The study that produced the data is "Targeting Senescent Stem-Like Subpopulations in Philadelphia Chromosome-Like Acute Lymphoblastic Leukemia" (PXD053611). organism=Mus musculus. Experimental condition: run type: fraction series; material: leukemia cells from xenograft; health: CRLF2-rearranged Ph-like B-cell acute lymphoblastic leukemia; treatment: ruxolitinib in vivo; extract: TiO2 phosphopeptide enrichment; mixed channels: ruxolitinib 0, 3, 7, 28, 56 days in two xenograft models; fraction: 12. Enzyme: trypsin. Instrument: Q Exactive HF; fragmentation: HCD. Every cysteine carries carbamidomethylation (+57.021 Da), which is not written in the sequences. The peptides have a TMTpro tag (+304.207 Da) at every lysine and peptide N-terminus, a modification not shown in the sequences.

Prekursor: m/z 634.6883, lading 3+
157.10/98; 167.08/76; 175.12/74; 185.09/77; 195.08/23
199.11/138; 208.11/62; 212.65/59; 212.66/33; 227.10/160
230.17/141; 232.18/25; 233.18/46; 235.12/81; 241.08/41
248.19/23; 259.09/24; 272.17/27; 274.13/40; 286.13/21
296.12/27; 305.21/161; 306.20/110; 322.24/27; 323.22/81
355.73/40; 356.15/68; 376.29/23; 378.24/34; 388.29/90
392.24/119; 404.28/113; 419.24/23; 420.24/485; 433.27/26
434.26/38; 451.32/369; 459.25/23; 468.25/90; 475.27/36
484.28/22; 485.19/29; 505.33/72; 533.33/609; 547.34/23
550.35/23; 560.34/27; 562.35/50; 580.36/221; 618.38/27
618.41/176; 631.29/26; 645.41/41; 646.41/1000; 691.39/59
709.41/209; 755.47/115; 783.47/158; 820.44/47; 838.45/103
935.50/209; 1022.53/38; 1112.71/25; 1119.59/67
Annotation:
y(1) +K 451.32
y(2) +E 580.36
y(3) +E 709.41
y(4) +E 838.45
y(5) +P 935.50
y(5)(2+) 468.25
y(6) +S 1022.53
y(7) +P 1119.59
b(1) +D 420.24
b(2) +L 533.33
b(3) +L 646.41
b(4) +H 783.47
b(4)(2+) 392.24
b(6)(2+) +PS 484.28
y(2)-H2O 562.35
y(3)-H2O 691.39
y(4)-H2O 820.44
y(5)-H2O(2+) 459.25
b(6)-H2O(2+) 475.27
a(2) 505.33
a(3) 618.41
a(4) 755.47
internal PS-CO 157.10
internal PS-H2O 167.08
internal PS 185.09
internal PE-CO 199.11
internal PE 227.10
internal HP 235.12
internal EE-H2O 241.08
internal EE 259.09
internal PEE 356.15
internal PEEE 485.19
tag ion 305.21
Interpretation: DLLHPSPEEEK [99%]
Modified residues: only the fixed ones | Molecular formula: C72[13C]14H138N16[15N]4O27 | Backbone bonds with an ion: 10 of 10 | Protein's organism: Mus musculus | Precursor neutral mass: 1901.043 Da | Residues the ladder does not order: none